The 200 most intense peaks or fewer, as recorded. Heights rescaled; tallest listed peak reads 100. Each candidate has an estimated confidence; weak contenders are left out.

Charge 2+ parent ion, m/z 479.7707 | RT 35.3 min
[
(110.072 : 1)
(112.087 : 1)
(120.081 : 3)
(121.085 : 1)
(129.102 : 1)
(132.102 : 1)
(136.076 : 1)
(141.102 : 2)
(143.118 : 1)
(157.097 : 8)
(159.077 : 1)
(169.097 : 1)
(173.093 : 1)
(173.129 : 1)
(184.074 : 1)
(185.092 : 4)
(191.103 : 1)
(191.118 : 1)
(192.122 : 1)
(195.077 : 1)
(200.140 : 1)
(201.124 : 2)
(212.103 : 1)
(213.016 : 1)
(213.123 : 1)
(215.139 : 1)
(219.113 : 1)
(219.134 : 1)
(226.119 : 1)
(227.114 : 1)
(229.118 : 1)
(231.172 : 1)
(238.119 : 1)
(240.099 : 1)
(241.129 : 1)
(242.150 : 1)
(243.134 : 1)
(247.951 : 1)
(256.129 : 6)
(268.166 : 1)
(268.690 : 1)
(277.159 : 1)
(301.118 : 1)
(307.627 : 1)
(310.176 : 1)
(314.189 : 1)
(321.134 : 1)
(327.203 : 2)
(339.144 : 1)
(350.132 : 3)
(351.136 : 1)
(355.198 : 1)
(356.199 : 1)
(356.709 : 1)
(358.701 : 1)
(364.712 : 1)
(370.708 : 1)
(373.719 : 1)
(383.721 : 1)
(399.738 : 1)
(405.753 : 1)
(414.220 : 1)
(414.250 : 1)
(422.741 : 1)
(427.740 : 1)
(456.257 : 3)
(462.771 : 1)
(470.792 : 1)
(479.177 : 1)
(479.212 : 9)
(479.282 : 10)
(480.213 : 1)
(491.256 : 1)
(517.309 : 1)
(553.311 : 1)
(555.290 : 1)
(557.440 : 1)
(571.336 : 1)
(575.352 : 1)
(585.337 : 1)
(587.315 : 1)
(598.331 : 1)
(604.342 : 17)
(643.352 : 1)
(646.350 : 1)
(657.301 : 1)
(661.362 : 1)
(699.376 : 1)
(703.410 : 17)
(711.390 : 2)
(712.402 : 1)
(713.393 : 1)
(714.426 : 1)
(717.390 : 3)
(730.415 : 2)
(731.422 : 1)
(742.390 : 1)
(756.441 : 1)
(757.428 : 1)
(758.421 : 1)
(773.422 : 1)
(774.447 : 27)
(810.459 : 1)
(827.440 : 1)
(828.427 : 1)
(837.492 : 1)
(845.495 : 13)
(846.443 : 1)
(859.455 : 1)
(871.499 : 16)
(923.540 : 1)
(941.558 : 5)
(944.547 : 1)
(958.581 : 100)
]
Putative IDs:
#1 SPAVSRTQL (prob. 99%)
Bond coverage: 8 of 8
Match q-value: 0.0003
From protein: Plectin (PLEC, Q15149)
Location: 4396-4404
Measured neutral mass: 957.527 Da
Order not fixed by the main ion series: none
Fragment matches: imm R-NH3 112.09 | y(1) 132.10 | int PA-CO 141.10 | a(2) 157.10 | int PA 169.10 | b(2) 185.09 | b(3)-H2O 238.12 | y(2)-H2O 242.15 | y(2)-NH3 243.13 | b(3) 256.13 | int PAV 268.17 | a(4) 327.20 | b(4) 355.20 | b(4) iso1 356.20 | b(8) 2+ 414.22 | int AVSR 414.25 | y(8)-NH3 2+ 427.74 | y(4) 517.31 | y(5)-NH3 587.32 | b(6) 598.33 | y(5) 604.34 | b(7) 699.38 | y(6) 703.41 | y(7)-H2O 756.44 | y(7)-NH3 757.43 | y(7) 774.45 | b(8) 827.44 | y(8) 871.50

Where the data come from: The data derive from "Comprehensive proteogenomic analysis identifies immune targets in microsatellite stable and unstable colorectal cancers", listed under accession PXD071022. Sample origin: Homo sapiens. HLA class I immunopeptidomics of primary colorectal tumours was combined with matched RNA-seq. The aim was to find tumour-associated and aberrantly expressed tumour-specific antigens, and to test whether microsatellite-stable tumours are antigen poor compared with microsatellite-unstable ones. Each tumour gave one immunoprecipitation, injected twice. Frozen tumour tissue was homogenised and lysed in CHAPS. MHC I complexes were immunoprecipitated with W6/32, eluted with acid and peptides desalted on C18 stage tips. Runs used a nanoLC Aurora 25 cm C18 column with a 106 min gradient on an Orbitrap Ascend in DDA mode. Sample details: material: primary tumor tissue (large intestine); clinical group: colorectal adenocarcinoma; extract: HLA class I peptides (W6/32 immunoprecipitation). The peptides went into the measurement without being digested by a protease. MS/MS acquired on Orbitrap Ascend.